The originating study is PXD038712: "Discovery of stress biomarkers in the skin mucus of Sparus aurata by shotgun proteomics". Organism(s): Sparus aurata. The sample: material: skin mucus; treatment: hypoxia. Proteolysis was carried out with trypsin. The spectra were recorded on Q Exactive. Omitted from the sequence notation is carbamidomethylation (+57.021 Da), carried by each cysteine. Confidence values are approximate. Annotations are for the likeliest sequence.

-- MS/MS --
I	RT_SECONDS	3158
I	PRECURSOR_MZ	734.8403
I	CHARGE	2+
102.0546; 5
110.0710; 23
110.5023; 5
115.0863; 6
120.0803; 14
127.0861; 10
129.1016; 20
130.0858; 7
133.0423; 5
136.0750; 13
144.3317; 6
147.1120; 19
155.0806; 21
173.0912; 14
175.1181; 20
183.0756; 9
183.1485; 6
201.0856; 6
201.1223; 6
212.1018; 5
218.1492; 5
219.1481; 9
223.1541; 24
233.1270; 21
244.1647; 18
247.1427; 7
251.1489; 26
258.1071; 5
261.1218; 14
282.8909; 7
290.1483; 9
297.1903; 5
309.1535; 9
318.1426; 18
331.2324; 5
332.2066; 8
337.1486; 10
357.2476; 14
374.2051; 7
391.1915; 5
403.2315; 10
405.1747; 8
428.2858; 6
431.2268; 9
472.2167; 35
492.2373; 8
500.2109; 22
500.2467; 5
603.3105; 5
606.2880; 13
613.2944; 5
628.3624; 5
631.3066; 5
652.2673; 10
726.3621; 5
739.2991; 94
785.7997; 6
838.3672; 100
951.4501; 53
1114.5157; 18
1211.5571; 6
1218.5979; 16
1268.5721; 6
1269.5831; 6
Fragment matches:
y1+ 175.1181
y3+ 391.1915
y4+ 492.2373
y5+ 652.2673
y6+ 739.2991
y7+ 838.3672
y8+ 951.4501
y9+ 1114.5157
y10+ 1211.5571
y10++ 606.2880
b2+ 201.0856
b3+ 258.1071
b6+ 631.3066
b2-H2O+ 183.0756
b4-H2O+ 337.1486
b5-H2O+ 500.2109
b6-H2O+ 613.2944
a1+ 102.0546
a2+ 173.0912
a6+ 603.3105
int. GP-CO 127.0861
int. GP 155.0806
int. PY-CO 233.1270
int. PY 261.1218
int. GPY 318.1426
int. PYL 374.2051
int. GPYL 431.2268
imm. C(cam) 133.0423
imm. Y 136.0750
Proposed peptides:
  EAGPYLVSCTSER | 99%
Mods: only the fixed ones
Chemical formula: C61H97N17O23S
Precursor mass error: -0.2 ppm
Share of listed intensity explained: 59%
Backbone bonds with an ion: 10 of 12
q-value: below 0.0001
Protein match: protein-tyrosine-phosphatase (PTPN6, A0A671WLW3)
Residues: 375-387
Precursor neutral mass: 1467.666 Da
Residues whose order the peaks leave open: E1-A2, S11-E12